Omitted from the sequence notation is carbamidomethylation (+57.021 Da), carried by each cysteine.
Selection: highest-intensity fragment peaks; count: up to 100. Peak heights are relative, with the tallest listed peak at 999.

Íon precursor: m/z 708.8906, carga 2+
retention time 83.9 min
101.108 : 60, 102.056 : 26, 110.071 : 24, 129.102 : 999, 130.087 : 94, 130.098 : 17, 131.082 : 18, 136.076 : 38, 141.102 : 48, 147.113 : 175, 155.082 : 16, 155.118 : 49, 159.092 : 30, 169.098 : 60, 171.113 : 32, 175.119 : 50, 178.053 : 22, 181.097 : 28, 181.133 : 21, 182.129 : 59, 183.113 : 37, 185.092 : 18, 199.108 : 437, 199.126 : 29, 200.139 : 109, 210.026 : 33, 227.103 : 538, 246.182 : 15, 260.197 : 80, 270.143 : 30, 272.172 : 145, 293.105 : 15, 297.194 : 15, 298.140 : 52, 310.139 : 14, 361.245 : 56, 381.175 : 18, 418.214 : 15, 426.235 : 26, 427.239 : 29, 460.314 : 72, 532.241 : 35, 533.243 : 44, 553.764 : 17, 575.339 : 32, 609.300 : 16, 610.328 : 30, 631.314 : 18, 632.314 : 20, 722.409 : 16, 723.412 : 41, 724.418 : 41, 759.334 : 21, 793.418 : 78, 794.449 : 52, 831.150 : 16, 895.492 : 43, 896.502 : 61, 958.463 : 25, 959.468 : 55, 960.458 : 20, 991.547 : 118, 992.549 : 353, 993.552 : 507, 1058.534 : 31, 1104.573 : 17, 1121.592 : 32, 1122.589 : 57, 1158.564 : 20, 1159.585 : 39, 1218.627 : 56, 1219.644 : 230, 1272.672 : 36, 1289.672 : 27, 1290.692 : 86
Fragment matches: y1-H2O 129.10 | y1 147.11 | y9 991.55 | b2 200.14 | y1-NH3 130.09 | y2 260.20 | y4 460.31 | a1 101.11 | b2-H2O 182.13 | y3 361.25 | b2-NH3 183.11 | y5 575.34 | b4 426.24 | imm. E 102.06 | y6 722.41 | b3 297.19
Assignment: KAPEPTAFDVTLK - very high
Modifications: none | Monoisotopic mass: 1415.7660 Da | Mass error: +0.4 ppm | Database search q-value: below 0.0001 | Taxon: Leishmania tarentolae | Observed mass: 1415.767 Da

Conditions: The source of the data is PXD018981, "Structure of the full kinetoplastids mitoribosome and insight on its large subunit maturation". The study covers Leishmania tarentolae and Trypanosoma cruzi cruzi. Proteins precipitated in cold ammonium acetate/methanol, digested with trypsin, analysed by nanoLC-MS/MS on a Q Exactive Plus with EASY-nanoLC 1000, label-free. The peptides come from proteins digested with trypsin.